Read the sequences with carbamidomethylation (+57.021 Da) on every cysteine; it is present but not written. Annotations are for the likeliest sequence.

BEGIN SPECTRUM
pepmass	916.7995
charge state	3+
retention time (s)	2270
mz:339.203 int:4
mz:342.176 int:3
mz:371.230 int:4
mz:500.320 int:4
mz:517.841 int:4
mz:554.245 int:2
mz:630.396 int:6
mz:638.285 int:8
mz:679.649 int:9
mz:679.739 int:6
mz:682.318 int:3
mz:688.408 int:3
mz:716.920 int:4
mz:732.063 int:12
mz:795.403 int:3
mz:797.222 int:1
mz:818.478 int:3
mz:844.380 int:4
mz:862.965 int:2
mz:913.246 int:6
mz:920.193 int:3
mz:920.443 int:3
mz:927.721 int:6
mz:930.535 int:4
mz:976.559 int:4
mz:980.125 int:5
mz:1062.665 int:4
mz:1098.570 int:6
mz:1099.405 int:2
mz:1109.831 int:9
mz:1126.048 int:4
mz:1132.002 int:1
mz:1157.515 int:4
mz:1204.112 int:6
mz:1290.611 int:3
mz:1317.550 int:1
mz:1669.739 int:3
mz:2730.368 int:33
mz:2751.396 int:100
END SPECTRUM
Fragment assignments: 342.18 y3 | 371.23 b3 | 682.32 y6 | 795.40 y7 | 1062.67 b9 | 1204.11 b21^2+ | 1317.55 y11
Top hit: KIEKPKPIQPQSGYEDDIQPDVHS (probable)
Formula: C121H190N32O41
Calculated monoisotopic mass: 2747.3766 Da
Precursor mass error: +0.0 ppm
Matched intensity: 8%
Neutral mass: 2747.377 Da
Residues whose order the peaks leave open: K1-E3, K4-Q9, P10-G13, Y14-D17, Q19-D21, V22-S24

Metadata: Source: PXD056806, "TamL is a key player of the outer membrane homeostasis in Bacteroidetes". Material from Flavobacterium johnsoniae was analysed. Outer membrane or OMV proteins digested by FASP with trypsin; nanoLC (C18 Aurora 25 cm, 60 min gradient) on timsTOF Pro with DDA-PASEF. Sample details: medium: CYE medium. Enzyme: trypsin. Note that the instrument was timsTOF Pro.